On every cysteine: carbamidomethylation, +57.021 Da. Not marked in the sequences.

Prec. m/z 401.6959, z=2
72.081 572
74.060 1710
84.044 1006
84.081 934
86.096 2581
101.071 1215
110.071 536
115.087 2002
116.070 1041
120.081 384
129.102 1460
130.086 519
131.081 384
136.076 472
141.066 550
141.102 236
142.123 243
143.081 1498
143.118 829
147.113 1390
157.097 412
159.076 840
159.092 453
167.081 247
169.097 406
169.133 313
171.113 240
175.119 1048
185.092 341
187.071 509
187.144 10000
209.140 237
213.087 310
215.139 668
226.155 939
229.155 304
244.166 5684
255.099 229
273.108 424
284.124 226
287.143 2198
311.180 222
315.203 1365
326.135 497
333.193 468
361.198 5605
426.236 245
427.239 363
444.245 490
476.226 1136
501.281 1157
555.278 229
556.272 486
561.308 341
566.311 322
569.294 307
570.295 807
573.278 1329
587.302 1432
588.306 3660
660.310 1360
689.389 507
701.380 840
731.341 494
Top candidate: AASPDWR
Confidence: 99%
Modified residues: none
Intensity explained: 25%
Bonds covered: 6 of 6
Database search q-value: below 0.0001
Source protein: Transmembrane protein (TGME49_311210, S8EUS1)
Location: 530-536
Observed mass: 801.377 Da
Identified fragments:
72.081 572 <unassigned>
74.060 1710 <unassigned>
84.044 1006 <unassigned>
84.081 934 <unassigned>
86.096 2581 <unassigned>
101.071 1215 <unassigned>
110.071 536 <unassigned>
115.087 2002 <a2+>
116.070 1041 <unassigned>
120.081 384 <unassigned>
129.102 1460 <unassigned>
130.086 519 <unassigned>
131.081 384 <unassigned>
136.076 472 <unassigned>
141.066 550 <unassigned>
141.102 236 <unassigned>
142.123 243 <unassigned>
143.081 1498 <b2+>
143.118 829 <unassigned>
147.113 1390 <unassigned>
157.097 412 <unassigned>
159.076 840 <unassigned>
159.092 453 <imm W>
167.081 247 <unassigned>
169.097 406 <unassigned>
169.133 313 <unassigned>
171.113 240 <unassigned>
175.119 1048 <y1+>
185.092 341 <unassigned>
187.071 509 <unassigned>
187.144 10000 <unassigned>
209.140 237 <unassigned>
213.087 310 <unassigned>
215.139 668 <unassigned>
226.155 939 <unassigned>
229.155 304 <unassigned>
244.166 5684 <unassigned>
255.099 229 <unassigned>
273.108 424 <unassigned>
284.124 226 <unassigned>
287.143 2198 <y4++>
311.180 222 <unassigned>
315.203 1365 <unassigned>
326.135 497 <unassigned>
333.193 468 <unassigned>
361.198 5605 <y2+>
426.236 245 <unassigned>
427.239 363 <unassigned>
444.245 490 <unassigned>
476.226 1136 <y3+>
501.281 1157 <unassigned>
555.278 229 <unassigned>
556.272 486 <unassigned>
561.308 341 <unassigned>
566.311 322 <unassigned>
569.294 307 <unassigned>
570.295 807 <unassigned>
573.278 1329 <y4+>
587.302 1432 <unassigned>
588.306 3660 <unassigned>
660.310 1360 <y5+>
689.389 507 <unassigned>
701.380 840 <unassigned>
731.341 494 <y6+>

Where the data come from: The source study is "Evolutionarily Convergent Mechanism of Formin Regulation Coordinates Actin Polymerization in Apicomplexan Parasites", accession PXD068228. The sample was sourced from Toxoplasma gondii ME49. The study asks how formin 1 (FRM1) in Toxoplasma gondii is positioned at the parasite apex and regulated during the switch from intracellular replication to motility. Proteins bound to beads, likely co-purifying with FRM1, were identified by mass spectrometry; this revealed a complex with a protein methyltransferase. Recorded for this sample: strain: ME49; extract: in-gel tryptic digest. The peptides come from proteins digested with trypsin. For these measurements the instrument was Orbitrap Eclipse.